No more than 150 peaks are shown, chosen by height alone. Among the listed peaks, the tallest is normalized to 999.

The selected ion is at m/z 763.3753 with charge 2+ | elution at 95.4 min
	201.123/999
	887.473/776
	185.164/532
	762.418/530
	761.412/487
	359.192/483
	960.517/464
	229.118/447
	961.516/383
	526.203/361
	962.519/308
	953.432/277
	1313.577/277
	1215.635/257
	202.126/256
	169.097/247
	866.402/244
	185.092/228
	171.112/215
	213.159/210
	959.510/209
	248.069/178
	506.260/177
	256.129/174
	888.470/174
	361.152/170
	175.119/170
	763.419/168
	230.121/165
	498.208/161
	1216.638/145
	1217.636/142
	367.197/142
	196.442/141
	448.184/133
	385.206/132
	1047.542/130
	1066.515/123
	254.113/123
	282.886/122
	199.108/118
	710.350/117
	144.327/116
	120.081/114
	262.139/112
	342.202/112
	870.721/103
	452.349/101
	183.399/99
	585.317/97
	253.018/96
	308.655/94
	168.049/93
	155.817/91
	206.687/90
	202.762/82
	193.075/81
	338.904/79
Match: VLSC[+57.0215]LSSC[+57.0215]IFPDK
P(correct): 99%
Other contenders: none in contention
Modifications: carbamidomethylation on C4 and carbamidomethylation on C8
Formula: C66H108N16O21S2
Theoretical neutral mass: 1524.7316 Da
Intensity explained: 22%
Backbone bonds with an ion: 7 of 12
From protein: GDP-L-fucose synthase (GFUS, A0A671VRG1)
Protein positions: 162-174
Taxon: Sparus aurata
Order not shown by the fragments: V1-L2, S3-C4, S7-I9, D12-K13
Fragment assignments:
262.139  y2+ +DK
359.192  y3+ +P
506.260  y4+ +F
866.402  y7+ +SC[+57.0215]I
953.432  y8+ +S
1066.515  y9+ +L
1313.577  y11+ +SC[+57.0215]
213.159  b2+ +VL
185.164  a2+
361.152  internal-LSC[+57.0215]
448.184  internal-SC[+57.0215]LS
120.081  Imm-F

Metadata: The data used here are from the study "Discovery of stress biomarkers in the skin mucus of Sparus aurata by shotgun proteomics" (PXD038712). Sample origin: Sparus aurata. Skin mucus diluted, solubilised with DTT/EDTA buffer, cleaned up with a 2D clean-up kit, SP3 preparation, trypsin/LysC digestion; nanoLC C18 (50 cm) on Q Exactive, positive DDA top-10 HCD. The sample: material: skin mucus; treatment: hypoxia. The proteins were cleaved with trypsin. Measured on Q Exactive.